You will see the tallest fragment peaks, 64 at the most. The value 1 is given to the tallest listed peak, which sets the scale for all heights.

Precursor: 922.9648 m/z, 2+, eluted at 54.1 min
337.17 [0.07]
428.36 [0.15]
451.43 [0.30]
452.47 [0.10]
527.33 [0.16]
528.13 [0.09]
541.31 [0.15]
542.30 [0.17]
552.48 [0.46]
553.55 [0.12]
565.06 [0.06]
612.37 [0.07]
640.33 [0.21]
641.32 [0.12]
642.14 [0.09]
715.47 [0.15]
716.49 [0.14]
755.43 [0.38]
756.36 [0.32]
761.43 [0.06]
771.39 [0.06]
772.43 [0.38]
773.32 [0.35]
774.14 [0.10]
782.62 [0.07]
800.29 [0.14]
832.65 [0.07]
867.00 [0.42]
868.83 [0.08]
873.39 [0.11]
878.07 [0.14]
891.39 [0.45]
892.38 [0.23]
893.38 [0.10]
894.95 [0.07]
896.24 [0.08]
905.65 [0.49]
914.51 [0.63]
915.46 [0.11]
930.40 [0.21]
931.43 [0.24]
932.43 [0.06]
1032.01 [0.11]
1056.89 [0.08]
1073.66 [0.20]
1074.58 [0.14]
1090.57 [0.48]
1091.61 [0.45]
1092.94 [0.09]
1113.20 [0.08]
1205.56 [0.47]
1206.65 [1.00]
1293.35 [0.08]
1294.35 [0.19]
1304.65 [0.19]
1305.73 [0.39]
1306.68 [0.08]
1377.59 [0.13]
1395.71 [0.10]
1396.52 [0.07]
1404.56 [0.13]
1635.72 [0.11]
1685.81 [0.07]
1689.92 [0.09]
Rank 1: LPAC[Carbamidomethyl]VVDC[Carbamidomethyl]GTGYTK[TMTpro]
Confidence: secure
Also possible: none
Modified residues: carbamidomethylation on C4, carbamidomethylation on C8 and a TMTpro tag on K14 | Elemental formula: C73[13C]7H130N18[15N]2O25S2 | Precursor error: +0.9 ppm | Share of listed intensity explained: 31% | Cleavages seen: 10 of 13 | Protein match: Actin-related protein 3 (ACTR3, P61158) | Neutral mass: 1843.915 Da
Annotated peaks:
451.43,y1
452.47,y1 M+1
541.31,b5
552.48,y2
553.55,y2 M+1
612.37,a6
640.33,b6
641.32,b6 M+1
715.47,y3
755.43,b7
772.43,y4
782.62,y11^2+
873.39,y5
930.40,y6
1090.57,y7
1205.56,y8
1304.65,y9

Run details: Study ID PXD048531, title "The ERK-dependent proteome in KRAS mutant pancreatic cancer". The sample was taken from Homo sapiens. The sample: material: cultured cells; health: pancreatic ductal adenocarcinoma (KRAS mutant); extract: total peptides (global proteome); multiplexed conditions: SCH772984 1 uM vs vehicle (DMSO), 1 h and 24 h; fraction: 15. The peptides come from proteins digested with trypsin. Spectra were acquired by CID fragmentation; the instrument was Orbitrap Fusion Lumos. The fragment scans are low resolution (about ±0.5 m/z).